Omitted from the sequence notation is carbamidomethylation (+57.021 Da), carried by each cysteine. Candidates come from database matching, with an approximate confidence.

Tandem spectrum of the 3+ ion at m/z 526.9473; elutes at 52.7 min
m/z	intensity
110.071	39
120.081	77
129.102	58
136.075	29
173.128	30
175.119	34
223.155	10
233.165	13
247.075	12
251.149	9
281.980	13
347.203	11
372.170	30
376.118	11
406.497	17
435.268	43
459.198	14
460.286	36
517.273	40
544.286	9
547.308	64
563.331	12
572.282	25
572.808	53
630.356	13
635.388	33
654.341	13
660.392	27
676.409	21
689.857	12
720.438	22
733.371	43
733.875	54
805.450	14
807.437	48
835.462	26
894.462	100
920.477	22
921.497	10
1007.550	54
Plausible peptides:
#1 LSAYHLSGDSLFLR [very strong]
Modified residues: none
Molecular formula: C72H111N19O21
Share of listed intensity explained: 61%
Bonds covered: 10 of 13
Organism: Homo sapiens
Order taken from the database: G8-D9, S10-L11, F12-L13
Matched peaks:
175.119: y(1)+
435.268: y(3)+
635.388: y(5)+
807.437: y(7)+
894.462: y(8)+
1007.550: y(9)+
572.808: y(10)++
654.341: y(11)++
689.857: y(12)++
733.371: y(13)++
572.282: b(5)+
173.128: a(2)+
544.286: a(5)+
223.155: HL-CO internal
251.149: HL internal
459.198: SAYH internal
110.071: immonium H
120.081: immonium F
136.075: immonium Y
733.875: y(13)++ M+1

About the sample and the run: Derived from Homo sapiens. The fragments were produced by HCD.